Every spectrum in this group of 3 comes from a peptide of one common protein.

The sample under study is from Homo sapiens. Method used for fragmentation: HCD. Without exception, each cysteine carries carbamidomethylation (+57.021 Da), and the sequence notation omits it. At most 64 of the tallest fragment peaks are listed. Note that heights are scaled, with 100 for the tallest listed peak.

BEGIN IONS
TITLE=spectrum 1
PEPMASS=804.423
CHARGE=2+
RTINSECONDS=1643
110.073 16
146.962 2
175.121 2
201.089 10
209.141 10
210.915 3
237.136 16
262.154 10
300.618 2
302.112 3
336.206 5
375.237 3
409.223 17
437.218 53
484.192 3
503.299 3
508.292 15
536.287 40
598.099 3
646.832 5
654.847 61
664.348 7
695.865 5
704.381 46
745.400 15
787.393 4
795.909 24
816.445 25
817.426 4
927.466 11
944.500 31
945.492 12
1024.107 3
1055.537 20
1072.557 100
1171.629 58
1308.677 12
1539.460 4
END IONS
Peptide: AEVHVQQANQQLSR, very high, 99%
Assigned peaks:
- imm(H), 110.073
- y1, 175.121
- b2, 201.089
- int. VH-28, 209.141
- int. VH, 237.136
- y2, 262.154
- int. VHV, 336.206
- y3, 375.237
- a4, 409.223
- b4, 437.218
- y4, 503.299
- a5, 508.292
- b5, 536.287
- y11^2, 654.847
- b6, 664.348
- y12-17^2, 695.865
- y12^2, 704.381
- y6, 745.400
- p-17^2, 795.909
- y7, 816.445
- y8-17, 927.466
- y8, 944.500
- y9-17, 1055.537
- y9, 1072.557
- y10, 1171.629
- y11, 1308.677

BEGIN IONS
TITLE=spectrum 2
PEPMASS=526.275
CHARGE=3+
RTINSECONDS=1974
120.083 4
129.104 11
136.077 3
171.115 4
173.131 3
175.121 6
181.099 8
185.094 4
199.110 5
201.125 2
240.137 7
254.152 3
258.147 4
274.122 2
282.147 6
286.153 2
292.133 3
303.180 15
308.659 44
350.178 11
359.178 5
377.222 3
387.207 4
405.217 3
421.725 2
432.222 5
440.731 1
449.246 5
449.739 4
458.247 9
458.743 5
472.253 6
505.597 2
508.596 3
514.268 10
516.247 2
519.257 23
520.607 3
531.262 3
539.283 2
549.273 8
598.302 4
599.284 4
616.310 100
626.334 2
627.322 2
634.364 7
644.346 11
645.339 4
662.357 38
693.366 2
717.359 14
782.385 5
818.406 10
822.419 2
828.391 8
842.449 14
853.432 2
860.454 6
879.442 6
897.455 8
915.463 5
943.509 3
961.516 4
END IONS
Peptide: KEFGSLPTTPSEQR, very high, 99%
Assigned peaks:
- imm(F), 120.083
- int. PT-28, 171.115
- int. SL-28, 173.131
- y1, 175.121
- int. PT-18, 181.099
- int. PS, 185.094
- int. PT, 199.110
- int. SL, 201.125
- b2-18, 240.137
- b2, 258.147
- int. FGS-18, 274.122
- y2-17, 286.153
- int. FGS, 292.133
- y2, 303.180
- y5^2, 308.659
- y6-18^2, 350.178
- a3, 377.222
- b3-18, 387.207
- b3, 405.217
- b8-18^2, 421.725
- y3, 432.222
- b9-18^2, 472.253
- y4, 519.257
- b5-18, 531.262
- b5, 549.273
- y5-18, 598.302
- y5-17, 599.284
- y5, 616.310
- a6, 634.364
- b6-18, 644.346
- b6, 662.357
- y6, 717.359
- y7, 818.406
- b8-18, 842.449
- b8, 860.454
- y8-18, 897.455
- y8, 915.463
- b9, 961.516

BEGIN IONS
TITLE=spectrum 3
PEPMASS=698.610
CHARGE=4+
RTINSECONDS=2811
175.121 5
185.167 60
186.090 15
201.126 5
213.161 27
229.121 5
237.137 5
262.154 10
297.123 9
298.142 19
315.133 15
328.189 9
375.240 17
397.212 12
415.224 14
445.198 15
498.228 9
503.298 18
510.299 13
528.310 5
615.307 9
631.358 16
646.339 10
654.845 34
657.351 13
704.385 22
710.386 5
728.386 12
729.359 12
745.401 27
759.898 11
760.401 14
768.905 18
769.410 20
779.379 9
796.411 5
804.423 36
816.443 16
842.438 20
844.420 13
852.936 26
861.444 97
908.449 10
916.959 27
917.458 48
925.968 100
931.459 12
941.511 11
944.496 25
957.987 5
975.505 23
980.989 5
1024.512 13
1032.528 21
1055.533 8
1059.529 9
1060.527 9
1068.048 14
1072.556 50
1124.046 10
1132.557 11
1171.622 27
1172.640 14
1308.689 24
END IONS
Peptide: VIDSIEANVENAEVHVQQANQQLSR, very high, 99%
Assigned peaks:
- y1, 175.121
- a2, 185.167
- int. AN, 186.090
- int. SI, 201.126
- b2, 213.161
- int. ID, 229.121
- int. VH, 237.137
- y2, 262.154
- int. EAN-18, 297.123
- int. EAN, 315.133
- b3, 328.189
- y3, 375.240
- b4-18, 397.212
- b4, 415.224
- int. DSIE, 445.198
- y4, 503.298
- b5-18, 510.299
- b5, 528.310
- y5, 631.358
- y11-17^2, 646.339
- y11^2, 654.845
- b6, 657.351
- y12^2, 704.385
- b7-18, 710.386
- b7, 728.386
- y6, 745.401
- y13-18^2, 759.898
- y13-17^2, 760.401
- y13^2, 768.905
- y13^2 isotope, 769.410
- y14^2, 804.423
- y7, 816.443
- b8, 842.438
- y15-17^2, 852.936
- y15^2, 861.444
- y16-18^2, 916.959
- y16-17^2, 917.458
- y16^2, 925.968
- b9, 941.511
- y8, 944.496
- y17^2, 975.505
- y18^2, 1032.528
- y9-17, 1055.533
- y19-17^2, 1059.529
- y19^2, 1068.048
- y9, 1072.556
- y20-17^2, 1124.046
- y20^2, 1132.557
- y10, 1171.622
- y11, 1308.689

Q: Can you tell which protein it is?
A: Syntaxin-7 (STX7, O15400).

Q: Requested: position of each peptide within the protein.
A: KEFGSLPTTPSEQR (71-84), VIDSIEANVENAEVHVQQANQQLSR (202-226), AEVHVQQANQQLSR (213-226).

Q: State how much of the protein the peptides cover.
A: Coverage: 39 of 261 residues, 15%.